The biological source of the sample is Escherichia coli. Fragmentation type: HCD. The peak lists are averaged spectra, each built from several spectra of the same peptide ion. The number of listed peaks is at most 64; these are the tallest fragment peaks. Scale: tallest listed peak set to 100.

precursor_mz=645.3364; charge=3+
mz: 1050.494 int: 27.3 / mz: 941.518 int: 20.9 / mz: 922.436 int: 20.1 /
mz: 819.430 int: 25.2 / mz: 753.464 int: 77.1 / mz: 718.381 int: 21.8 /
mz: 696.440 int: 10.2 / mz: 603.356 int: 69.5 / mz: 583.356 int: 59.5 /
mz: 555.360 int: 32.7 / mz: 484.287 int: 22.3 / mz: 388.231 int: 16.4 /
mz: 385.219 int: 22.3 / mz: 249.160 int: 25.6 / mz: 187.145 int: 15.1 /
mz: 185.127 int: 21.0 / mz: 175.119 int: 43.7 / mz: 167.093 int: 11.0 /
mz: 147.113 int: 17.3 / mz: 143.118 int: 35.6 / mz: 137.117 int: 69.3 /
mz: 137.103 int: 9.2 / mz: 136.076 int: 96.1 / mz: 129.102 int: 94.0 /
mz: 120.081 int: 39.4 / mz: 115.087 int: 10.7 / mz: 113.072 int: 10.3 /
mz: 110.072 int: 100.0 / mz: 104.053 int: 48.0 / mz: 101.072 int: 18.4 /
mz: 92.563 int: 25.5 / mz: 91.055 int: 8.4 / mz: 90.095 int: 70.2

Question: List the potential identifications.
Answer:
  LRDVVIGMGACTDSKVNR (firm, 99%)

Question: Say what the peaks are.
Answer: 104.053 is imm M, 175.119 is y1, 385.219 is b3, 388.231 is y3, 484.287 is b4, 555.360 is a5, 583.356 is b5, 603.356 is y5, 696.440 is b6, 718.381 is y6, 753.464 is b7, 819.430 is y7, 922.436 is y8, 941.518 is b9, 1050.494 is y10

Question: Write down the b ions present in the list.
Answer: b3, b4, b5, b6, b7 and b9.

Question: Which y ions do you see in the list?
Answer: y1, y3, y5, y6, y7, y8 and y10.